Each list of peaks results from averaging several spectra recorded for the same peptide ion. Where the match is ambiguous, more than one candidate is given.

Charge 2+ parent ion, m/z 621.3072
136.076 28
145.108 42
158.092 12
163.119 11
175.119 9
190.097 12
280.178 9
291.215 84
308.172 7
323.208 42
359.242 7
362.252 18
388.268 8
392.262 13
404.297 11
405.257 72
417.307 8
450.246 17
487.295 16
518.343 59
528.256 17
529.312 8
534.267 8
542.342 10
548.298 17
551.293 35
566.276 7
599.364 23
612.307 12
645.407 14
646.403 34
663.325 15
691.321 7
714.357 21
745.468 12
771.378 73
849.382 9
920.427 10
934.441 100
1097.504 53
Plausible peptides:
  [+144.1021]-YYGYTGAFR (prob. 0.99)
Calculated monoisotopic mass: 1240.5999 Da | Explained intensity: 44% | Order not shown by the fragments: none
Peak labels:
136.076 28 Imm-Y
145.108 42 whole tag
158.092 12 y1-NH3
163.119 11 unassigned
175.119 9 y1
190.097 12 unassigned
280.178 9 a1
291.215 84 unassigned
308.172 7 b1
323.208 42 unassigned
359.242 7 unassigned
362.252 18 unassigned
388.268 8 unassigned
392.262 13 unassigned
404.297 11 unassigned
405.257 72 unassigned
417.307 8 unassigned
450.246 17 y4
487.295 16 unassigned
518.343 59 unassigned
528.256 17 b3
529.312 8 unassigned
534.267 8 y5-NH3
542.342 10 unassigned
548.298 17 unassigned
551.293 35 y5
566.276 7 unassigned
599.364 23 unassigned
612.307 12 parent-H2O^2
645.407 14 unassigned
646.403 34 unassigned
663.325 15 a4
691.321 7 b4
714.357 21 y6
745.468 12 unassigned
771.378 73 y7
849.382 9 b6
920.427 10 b7
934.441 100 y8
1097.504 53 unassigned

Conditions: Species: Plasmodium falciparum. Fragmentation | HCD.